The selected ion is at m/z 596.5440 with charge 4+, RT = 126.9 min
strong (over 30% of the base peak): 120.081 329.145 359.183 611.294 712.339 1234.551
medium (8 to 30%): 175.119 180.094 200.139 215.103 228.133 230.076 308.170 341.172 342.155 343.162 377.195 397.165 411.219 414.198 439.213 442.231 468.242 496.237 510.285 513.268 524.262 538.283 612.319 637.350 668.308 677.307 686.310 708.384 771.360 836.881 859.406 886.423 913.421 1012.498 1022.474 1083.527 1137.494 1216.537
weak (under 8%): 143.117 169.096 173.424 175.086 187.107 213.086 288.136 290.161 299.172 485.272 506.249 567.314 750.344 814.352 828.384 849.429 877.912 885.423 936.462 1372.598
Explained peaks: 175.119 y_1, 377.195 y_2, 524.262 y_3, 611.294 y_4, 712.339 y_5, 859.406 y_6, 1022.474 y_7, 1137.494 y_8, 1234.551 y_9, 686.310 y_10++, 771.360 y_12++, 836.881 y_13++, 886.423 y_14++, 215.103 b_2, 329.145 b_3, 442.231 b_4, 513.268 b_5, 359.183 y_2-H2O, 506.249 y_3-H2O, 1216.537 y_9-H2O, 677.307 y_10-H2O++, 877.912 y_14-NH3++, 496.237 b_5-NH3, 187.107 a_2, 485.272 a_5, 200.139 NL-CO internal, 213.086 PD internal, 228.133 NL internal, 230.076 DN internal, 288.136 VMG internal, 299.172 NLA internal, 308.170 GLH internal, 343.162 DNL internal, 414.198 DNLA internal, 439.213 MGLH internal, 120.081 imm(F)
Peptide matches:
* VDNLAVVMGLHPDYFTSFW(ox)R (90%)
PTMs: oxidation on W19; Chemical formula: C111H159N27O30S; Theoretical neutral mass: 2382.1467 Da; Precursor error: +0.1 ppm; Bonds covered: 17 of 19; Order taken from the database: V1-D2, G9-L10

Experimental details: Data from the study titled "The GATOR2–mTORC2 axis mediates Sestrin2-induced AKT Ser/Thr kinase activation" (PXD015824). Sample: Homo sapiens. The sample: strain: HepG2; material: cell lysate; extract: anti-Flag pull-down; time: 24 h after adenovirus. Digestion was done with trypsin. The instrument was Orbitrap Fusion, and the fragmentation method was HCD.